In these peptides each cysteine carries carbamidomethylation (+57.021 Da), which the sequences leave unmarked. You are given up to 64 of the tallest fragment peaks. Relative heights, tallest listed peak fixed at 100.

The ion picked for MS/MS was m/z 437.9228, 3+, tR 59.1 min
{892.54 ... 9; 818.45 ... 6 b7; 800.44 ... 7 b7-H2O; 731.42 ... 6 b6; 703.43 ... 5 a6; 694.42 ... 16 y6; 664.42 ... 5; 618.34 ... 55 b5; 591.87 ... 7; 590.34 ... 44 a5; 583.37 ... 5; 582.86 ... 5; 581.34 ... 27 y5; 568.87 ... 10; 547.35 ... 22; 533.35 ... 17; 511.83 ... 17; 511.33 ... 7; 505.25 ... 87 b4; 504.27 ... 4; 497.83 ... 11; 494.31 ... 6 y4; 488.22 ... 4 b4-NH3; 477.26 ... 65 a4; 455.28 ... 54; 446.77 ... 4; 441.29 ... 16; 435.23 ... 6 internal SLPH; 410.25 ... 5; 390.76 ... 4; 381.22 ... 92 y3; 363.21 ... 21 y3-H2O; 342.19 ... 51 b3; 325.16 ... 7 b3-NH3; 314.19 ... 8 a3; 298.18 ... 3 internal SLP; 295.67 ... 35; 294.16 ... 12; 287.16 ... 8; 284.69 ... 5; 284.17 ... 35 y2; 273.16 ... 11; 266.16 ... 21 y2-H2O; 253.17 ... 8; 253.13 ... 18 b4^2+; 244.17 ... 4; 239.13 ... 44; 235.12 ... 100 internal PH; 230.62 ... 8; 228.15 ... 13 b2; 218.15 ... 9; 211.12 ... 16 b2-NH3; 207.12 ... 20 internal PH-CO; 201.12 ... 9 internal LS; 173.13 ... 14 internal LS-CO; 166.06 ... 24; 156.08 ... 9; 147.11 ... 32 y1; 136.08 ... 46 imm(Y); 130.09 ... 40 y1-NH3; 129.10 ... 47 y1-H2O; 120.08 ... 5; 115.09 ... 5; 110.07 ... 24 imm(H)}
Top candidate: ARNYLLSLPHK
Assignment confidence: 99%
Modifications: none | Elemental formula: C60H98N18O15 | Theoretical neutral mass: 1310.7459 Da | Error: +0.5 ppm | Matched intensity: 71% | Observed mass: 1310.747 Da

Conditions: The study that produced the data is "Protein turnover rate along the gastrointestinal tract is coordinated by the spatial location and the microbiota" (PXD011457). This one is from Mus musculus. Experimental condition: fraction: SAX fraction pH 11. Digestion protease: trypsin. Note that fragmentation was by HCD.